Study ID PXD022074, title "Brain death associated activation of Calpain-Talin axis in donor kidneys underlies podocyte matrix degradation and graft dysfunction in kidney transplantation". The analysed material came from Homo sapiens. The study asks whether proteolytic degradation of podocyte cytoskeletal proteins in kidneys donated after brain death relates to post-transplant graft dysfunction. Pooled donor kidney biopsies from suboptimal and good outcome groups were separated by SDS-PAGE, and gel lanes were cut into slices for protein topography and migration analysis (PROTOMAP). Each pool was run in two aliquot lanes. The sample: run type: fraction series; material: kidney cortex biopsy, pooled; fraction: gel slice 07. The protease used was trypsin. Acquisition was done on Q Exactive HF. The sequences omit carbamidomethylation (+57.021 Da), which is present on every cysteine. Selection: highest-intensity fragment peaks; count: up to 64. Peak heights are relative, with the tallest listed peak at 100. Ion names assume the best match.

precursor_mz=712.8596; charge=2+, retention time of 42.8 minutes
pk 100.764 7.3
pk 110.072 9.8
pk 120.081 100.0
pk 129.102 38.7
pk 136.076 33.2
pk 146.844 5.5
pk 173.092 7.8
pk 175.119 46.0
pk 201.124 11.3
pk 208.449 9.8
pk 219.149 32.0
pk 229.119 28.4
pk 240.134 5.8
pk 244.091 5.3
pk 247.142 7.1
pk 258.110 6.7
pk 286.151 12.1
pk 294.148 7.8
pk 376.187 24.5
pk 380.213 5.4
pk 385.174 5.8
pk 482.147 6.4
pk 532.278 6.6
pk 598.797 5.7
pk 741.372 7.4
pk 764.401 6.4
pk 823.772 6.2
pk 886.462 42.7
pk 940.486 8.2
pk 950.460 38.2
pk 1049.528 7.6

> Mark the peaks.
120.08 Imm-F | 129.10 y1-H2O | 201.12 a2 | 219.15 internal FV-CO | 229.12 b2 | 247.14 internal FV | 294.15 y2 | 376.19 b3 | 532.28 b5 | 598.80 y10++ | 764.40 y6 | 886.46 y8-CH4SO | 950.46 y8 | 1049.53 y9

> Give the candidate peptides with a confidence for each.
IDFVGELNDKM[+15.9949]K
Chance of being right: 99%